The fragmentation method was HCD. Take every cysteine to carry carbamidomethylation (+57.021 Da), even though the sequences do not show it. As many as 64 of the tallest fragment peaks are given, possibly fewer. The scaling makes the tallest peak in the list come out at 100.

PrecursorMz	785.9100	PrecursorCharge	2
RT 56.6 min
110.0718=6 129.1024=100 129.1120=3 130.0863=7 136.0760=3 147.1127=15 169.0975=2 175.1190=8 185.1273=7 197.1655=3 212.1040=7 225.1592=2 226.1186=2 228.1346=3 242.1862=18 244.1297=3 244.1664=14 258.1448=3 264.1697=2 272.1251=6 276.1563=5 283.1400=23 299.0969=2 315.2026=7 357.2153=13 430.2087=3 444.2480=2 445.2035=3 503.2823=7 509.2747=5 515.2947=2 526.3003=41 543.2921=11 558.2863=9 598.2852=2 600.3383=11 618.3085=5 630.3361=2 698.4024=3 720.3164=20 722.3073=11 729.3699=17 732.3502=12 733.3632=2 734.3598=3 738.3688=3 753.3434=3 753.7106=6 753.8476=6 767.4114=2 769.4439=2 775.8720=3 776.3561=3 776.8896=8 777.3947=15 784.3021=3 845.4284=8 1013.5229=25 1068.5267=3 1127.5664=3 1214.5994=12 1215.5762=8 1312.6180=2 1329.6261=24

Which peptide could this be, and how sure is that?
IKN[Deamidated]SNPALNDNLEK
Reliability: secure

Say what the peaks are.
y1-H2O+	129.1024
y9+	1013.5229
y12+	1329.6261
int(NPA)	283.1400
b2+	242.1862
y13++	729.3699
y1+	147.1127
parent-NH3++	777.3947
b3+	357.2153
y11+	1214.5994
y6+	732.3502
b5+	558.2863
y7+	845.4284
y1-NH3+	130.0863
y4+	503.2823
y5+	618.3085
y2+	276.1563
y10+	1127.5664
y2-H2O+	258.1448
b10+	1068.5267
int(KN[Deamidated]SN)	445.2035
b4+	444.2480
b2-NH3+	225.1592

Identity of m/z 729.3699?
The ion observed at m/z 729.3699 is y13++. It represents the last 13 residues (KNSNPALNDNLEK), charge 2+.

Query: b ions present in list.
b2, b3, b4, b5 and b10.